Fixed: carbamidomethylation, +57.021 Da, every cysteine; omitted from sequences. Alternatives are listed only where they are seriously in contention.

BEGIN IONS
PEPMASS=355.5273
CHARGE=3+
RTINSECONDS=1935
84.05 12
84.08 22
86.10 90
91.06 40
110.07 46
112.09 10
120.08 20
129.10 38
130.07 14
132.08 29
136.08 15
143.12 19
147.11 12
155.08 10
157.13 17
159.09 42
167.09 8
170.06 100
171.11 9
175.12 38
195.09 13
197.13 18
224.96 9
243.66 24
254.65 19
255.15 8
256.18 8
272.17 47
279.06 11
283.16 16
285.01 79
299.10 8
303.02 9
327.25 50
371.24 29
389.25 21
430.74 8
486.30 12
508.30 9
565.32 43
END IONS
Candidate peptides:
- WEAIGHVPR (confidence 0.99)
Modifications: none | Chemical formula: C49H73N15O12 | Calculated monoisotopic mass: 1063.5563 Da | Precursor error: +3.5 ppm | Explained intensity: 40% | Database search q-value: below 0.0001 | Source protein: DUF349 domain-containing protein (OGH68_06205, A0ABY6I2P8) | Residues: 309-317 | Protein's organism: Streptomyces peucetius | Neutral mass: 1063.560 Da | Order not shown by the fragments: W1-I4
Marked peaks:
* 175.12 = y1
* 272.17 = y2
* 371.24 = y3
* 508.30 = y4
* 254.65 = y4++
* 565.32 = y5
* 283.16 = y5++
* 430.74 = y8-H2O++
* 84.05 = E-H2O immonium
* 86.10 = L/I immonium
* 110.07 = H immonium
* 112.09 = R-NH3 immonium
* 159.09 = W immonium

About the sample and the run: Sampled organism(s): Streptomyces peucetius subsp. caesius. Cleaved with trypsin. The instrument in this experiment was Q Exactive HF; ions were fragmented by HCD.